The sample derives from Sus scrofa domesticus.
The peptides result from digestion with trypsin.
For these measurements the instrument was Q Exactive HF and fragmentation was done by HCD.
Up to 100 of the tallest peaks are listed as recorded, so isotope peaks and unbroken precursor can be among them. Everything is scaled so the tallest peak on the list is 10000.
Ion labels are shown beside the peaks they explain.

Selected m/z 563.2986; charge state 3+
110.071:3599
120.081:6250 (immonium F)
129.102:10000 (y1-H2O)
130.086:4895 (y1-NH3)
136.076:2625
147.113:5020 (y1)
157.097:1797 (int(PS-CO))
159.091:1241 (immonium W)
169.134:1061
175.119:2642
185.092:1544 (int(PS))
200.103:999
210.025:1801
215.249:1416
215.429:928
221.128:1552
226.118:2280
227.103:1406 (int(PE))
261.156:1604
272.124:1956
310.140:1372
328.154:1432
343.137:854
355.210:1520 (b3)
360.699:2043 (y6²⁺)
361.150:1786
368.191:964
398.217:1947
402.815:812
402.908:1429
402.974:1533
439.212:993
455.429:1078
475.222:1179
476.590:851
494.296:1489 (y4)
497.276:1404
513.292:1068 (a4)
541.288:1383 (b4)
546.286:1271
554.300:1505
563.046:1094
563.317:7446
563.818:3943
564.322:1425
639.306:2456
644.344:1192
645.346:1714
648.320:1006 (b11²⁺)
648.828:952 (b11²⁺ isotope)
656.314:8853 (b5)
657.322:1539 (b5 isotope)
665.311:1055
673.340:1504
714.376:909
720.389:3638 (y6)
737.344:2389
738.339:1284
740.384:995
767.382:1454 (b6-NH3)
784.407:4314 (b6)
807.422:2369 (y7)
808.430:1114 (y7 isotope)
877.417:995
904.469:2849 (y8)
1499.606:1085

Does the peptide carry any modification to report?
No.

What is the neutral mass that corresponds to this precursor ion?
1686.874 Da, where the mass equals 3 times (m/z − 1.00728).

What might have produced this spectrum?
1. RPTWDKPSPETFVK (0.99)